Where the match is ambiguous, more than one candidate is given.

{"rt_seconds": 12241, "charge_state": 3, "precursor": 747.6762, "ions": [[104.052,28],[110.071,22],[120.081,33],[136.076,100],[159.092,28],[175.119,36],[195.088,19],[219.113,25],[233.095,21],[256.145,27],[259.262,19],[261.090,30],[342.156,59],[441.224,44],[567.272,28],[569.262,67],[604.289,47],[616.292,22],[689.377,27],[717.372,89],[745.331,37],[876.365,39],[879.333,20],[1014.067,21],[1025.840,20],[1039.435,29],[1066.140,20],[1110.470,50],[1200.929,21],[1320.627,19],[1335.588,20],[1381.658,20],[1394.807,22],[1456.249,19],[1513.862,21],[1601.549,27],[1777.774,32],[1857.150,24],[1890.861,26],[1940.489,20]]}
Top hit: FHGVYLPWMAYMEMFYR [very strong]
Chemical formula: C109H145N23O23S3
Mass error: +1.0 ppm
Share of listed intensity explained: 59%
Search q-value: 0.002
Observed mass: 2240.007 Da
Stretches of unproven order: F1-G3, P7-M9, M14-Y16
Peak identities: {"104.052": "immonium M", "110.071": "immonium H", "120.081": "immonium F", "136.076": "immonium Y", "159.092": "immonium W", "175.119": "y1", "195.088": "int. HG", "233.095": "int. ME-CO", "261.090": "int. ME", "342.156": "b3", "441.224": "b4", "604.289": "b5", "616.292": "y4", "689.377": "a6", "717.372": "b6", "745.331": "y5", "876.365": "y6", "1039.435": "y7", "1110.470": "y8"}

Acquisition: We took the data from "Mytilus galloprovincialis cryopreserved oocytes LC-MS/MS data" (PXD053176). The biological material was derived from Mytilus galloprovincialis. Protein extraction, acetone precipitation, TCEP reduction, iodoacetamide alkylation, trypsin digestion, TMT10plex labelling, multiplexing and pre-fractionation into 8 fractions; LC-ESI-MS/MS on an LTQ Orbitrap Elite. The sample: material: oocytes; multiplexed conditions: seawater control, DMSO 1.5 M, ethylene glycol 1.5 M, each cryoprotectant with flash freezing or monitored slow freezing; fraction: 8. Digestion protease: trypsin. Measured on LTQ Orbitrap Elite.